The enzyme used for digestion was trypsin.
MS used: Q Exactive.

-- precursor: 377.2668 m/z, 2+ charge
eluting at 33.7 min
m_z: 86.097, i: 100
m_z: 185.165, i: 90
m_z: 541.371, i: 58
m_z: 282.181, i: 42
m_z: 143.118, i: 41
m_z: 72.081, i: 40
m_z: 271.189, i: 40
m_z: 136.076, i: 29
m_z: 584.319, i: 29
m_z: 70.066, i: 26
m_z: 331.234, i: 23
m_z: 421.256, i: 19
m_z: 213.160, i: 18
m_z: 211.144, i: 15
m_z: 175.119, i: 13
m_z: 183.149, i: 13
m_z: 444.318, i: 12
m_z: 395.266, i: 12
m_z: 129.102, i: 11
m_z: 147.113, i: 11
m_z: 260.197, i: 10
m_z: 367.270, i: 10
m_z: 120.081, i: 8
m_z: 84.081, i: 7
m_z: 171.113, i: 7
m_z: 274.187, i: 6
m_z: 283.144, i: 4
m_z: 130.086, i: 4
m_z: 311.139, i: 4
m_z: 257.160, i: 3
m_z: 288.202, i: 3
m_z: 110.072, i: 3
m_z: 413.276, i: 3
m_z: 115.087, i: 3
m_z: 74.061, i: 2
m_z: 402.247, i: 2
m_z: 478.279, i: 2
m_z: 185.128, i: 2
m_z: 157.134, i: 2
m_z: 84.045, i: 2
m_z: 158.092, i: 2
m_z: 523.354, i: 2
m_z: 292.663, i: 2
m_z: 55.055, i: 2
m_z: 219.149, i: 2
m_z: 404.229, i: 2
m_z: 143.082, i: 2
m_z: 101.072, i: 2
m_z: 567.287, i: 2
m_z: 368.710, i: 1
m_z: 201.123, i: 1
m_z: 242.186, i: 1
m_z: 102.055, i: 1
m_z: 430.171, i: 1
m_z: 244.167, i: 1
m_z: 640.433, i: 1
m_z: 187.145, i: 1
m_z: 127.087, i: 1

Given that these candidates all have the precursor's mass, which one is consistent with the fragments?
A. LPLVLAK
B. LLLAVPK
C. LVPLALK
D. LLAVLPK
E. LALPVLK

C, i.e. LVPLALK. Matched b and y ions per candidate: 4 for A, 3 for B, 8 for C, 3 for D and 5 for E.

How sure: firm
Marked peaks:
ion	m/z
Imm-L/I	86.097
a2+	185.165
y5+	541.371
int. PLA	282.181
Imm-V	72.081
y5++	271.189
Imm-P	70.066
y3+	331.234
b2+	213.160
int. PL	211.144
int. PL-CO	183.149
y4+	444.318
int. PLAL	395.266
y1-H2O+	129.102
y1+	147.113
y2+	260.197
Imm-K-NH3	84.081
y1-NH3+	130.086
int. LA	185.128
int. LA-CO	157.134
y2-H2O+	242.186
y6+	640.433